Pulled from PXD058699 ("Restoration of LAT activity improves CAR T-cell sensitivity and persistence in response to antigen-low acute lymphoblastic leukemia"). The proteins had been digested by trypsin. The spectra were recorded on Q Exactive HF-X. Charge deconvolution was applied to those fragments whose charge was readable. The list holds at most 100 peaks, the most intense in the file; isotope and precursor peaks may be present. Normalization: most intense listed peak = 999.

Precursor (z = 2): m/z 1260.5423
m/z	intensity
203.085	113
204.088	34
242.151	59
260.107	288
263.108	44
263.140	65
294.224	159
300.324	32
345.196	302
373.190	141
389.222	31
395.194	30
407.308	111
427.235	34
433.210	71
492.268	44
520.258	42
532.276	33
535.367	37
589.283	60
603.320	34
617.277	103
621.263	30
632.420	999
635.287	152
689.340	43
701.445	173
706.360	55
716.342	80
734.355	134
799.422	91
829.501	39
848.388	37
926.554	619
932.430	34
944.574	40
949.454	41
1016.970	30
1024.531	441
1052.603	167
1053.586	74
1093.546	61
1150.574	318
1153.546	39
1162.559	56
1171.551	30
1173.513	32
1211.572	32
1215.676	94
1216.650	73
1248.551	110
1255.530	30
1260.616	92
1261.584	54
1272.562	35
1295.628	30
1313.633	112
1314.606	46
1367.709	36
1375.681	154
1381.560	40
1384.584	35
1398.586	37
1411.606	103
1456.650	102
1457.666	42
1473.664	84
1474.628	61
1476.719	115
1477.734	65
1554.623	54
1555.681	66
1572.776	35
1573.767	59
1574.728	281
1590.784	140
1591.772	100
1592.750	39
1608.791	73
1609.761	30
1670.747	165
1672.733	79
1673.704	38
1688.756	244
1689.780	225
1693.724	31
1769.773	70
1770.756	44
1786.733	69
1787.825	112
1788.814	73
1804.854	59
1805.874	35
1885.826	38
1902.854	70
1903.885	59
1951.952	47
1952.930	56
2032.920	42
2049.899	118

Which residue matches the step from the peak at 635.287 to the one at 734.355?
Gap 99.068: valine (V), residue mass 99.068.

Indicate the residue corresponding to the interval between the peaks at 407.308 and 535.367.
The gap equals 128.059 and corresponds to glutamine (Q), which has a residue mass of 128.059.

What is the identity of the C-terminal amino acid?
R, arginine.

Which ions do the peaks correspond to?
632.420  y5
926.554  y8-98
1024.531  y8
1150.574  y10-98
345.196  a4
260.107  b3
1574.728  y13-98
1688.756  y14-98
701.445  y6-98
294.224  y2
635.287  b6
373.190  b4
734.355  b7
203.085  b2
1313.633  y11-98
1787.825  y15-98
407.308  y3
1248.551  y10
617.277  b6-18
1411.606  y11
799.422  y6
1473.664  y12-98
716.342  b7-18
1788.814  y15-98 M+1
433.210  int GIFD
1902.854  y16-98
1786.733  y14
1093.546  y9-98
242.151  int QL
706.360  a7
1554.623  y12-17
492.268  a5
520.258  b5
949.454  b9
829.501  y7-98
535.367  y4
1398.586  b13-98
204.088  b2 M+1
932.430  b9-17
1173.513  y9-18
389.222  int AGIF

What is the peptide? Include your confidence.
MAGIFDVNTC[Carbamidomethyl]YGS[Phospho]PQS[Phospho]PQLIR[Label:13C(6)]
Posterior probability: 99%

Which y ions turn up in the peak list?
y2, y3, y4, y5, y6, y8, y10, y11 and y14.

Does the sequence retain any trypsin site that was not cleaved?
No.

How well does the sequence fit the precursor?
Computed m/z 1260.5434, giving -0.9 ppm error.